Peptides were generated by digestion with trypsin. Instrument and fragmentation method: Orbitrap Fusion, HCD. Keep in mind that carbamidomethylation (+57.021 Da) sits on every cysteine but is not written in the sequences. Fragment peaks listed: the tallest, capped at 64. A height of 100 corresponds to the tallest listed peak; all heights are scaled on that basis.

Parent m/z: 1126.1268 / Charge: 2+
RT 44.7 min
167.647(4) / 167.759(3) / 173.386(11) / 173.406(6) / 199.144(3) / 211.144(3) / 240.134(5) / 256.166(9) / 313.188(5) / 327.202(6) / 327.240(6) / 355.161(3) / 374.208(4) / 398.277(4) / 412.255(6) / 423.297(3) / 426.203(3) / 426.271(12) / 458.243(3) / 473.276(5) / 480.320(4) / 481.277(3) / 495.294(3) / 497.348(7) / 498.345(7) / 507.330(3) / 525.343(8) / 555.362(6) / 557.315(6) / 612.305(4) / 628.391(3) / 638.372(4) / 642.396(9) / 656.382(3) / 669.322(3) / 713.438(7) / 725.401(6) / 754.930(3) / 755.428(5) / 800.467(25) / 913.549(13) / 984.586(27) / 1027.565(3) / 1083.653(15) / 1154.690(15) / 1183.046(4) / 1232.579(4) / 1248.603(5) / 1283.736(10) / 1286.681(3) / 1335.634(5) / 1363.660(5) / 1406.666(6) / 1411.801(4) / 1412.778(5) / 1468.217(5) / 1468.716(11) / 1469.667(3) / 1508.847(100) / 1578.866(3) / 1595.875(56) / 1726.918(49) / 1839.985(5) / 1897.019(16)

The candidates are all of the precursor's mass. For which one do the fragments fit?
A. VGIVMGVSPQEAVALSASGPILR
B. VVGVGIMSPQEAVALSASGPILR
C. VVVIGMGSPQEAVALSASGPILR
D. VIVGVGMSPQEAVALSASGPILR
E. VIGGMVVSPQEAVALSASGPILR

B, sequence VVGVGIMSPQEAVALSASGPILR. The number of matched b and y ions is 16 for A, 22 for B, 16 for C, 17 for D and 18 for E.

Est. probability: 0.99
Assigned peaks:
498.345 y4
555.362 y5
642.396 y6
713.438 y7
800.467 y8
913.549 y9
984.586 y10
1083.653 y11
1154.690 y12
1283.736 y13
1411.801 y14
1508.847 y15
754.930 y15++
1595.875 y16
1726.918 y17
1839.985 y18
1897.019 y19
199.144 b2
256.166 b3
412.255 b5
525.343 b6
656.382 b7
1578.866 y16-NH3
507.330 b6-H2O
638.372 b7-H2O
725.401 b8-H2O
497.348 a6
628.391 a7
211.144 internal-PI
313.188 internal-VGVG
327.202 internal-GVGI
355.161 internal-PQE
426.203 internal-PQEA
755.428 y15++ isotope